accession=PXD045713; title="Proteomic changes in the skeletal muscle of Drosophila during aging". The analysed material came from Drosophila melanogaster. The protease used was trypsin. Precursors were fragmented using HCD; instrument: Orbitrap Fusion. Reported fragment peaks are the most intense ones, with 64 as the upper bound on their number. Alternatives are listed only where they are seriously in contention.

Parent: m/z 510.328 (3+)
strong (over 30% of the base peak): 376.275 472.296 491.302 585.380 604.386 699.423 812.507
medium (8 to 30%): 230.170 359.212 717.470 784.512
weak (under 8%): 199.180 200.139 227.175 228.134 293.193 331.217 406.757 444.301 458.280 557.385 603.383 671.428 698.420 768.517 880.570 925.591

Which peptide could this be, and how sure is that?
(tmt)-EIINLIIDK(tmt)
Probability correct: 99%

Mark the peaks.
199.180  int. II-CO
200.139  int. IN-CO
227.175  int. II
228.134  int. IN
230.170  tag ion
331.217  a1
359.212  b1
376.275  y1
444.301  a2
472.296  b2
491.302  y2
557.385  a3
585.380  b3
604.386  y3
671.428  a4
699.423  b4
717.470  y4
784.512  a5
812.507  b5
925.591  b6

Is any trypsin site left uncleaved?
None.

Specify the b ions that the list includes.
b1, b2, b3, b4, b5 and b6.

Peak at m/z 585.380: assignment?
The identity of the m/z 585.380 peak is b3: the first 3 residues (EII), charge 1+.